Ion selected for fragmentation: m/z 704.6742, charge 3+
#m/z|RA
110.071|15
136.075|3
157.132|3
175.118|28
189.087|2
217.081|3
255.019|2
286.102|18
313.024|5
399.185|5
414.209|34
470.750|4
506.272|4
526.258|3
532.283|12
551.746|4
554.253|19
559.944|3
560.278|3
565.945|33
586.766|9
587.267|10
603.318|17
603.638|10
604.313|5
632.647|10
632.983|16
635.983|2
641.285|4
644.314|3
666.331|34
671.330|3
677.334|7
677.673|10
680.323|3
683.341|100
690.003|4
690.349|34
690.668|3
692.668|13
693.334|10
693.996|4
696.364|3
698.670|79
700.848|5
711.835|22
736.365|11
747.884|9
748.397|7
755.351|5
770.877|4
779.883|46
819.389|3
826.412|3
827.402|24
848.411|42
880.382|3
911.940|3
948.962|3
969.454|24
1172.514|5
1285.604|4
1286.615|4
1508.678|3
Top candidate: DTSLHSALM(+15.99)EAIHSAGGKDR
P(correct): 99%
Alternatives: nothing close
Modified residues: oxidation on M9
Monoisotopic mass: 2111.0066 Da
Mass error: -2.7 ppm
Intensity explained: 83%
Bonds covered: 17 of 19
Protein: Protein cordon-bleu (COBL, O75128)
Location: 1106-1125
Organism: Homo sapiens
Neutral mass: 2111.001 Da
Residues the ladder does not order: M9-E10, G17-K18
Peak annotations: 175.118: y1, 532.283: y5, 603.318: y6, 690.349: y7, 827.402: y8, 414.209: y8(2+), 470.750: y9(2+), 506.272: y10(2+), 644.314: y12(2+), 700.848: y13(2+), 736.365: y14(2+), 779.883: y15(2+), 848.411: y16(2+), 603.638: y17(3+), 632.647: y18(3+), 666.331: y19(3+), 217.081: b2, 554.253: b5, 641.285: b6, 1172.514: b11, 586.766: b11(2+), 1285.604: b12, 711.835: b13(2+), 755.351: b14(2+), 819.389: b16(2+), 911.940: b18(2+), 969.454: b19(2+), 747.884: y15-CH4SO(2+), 770.877: y15-H2O(2+), 286.102: b3-H2O, 399.185: b4-H2O, 189.087: a2, 526.258: a5, 683.341: parent-CH4SO(3+), 698.670: parent-H2O(3+), 110.071: imm H, 587.267: b11(2+) iso1, 632.983: y18(3+) iso1, 1286.615: b12 iso1

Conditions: In terms of species, the sample is from Homo sapiens. The protease used was trypsin. The spectra were recorded with HCD fragmentation.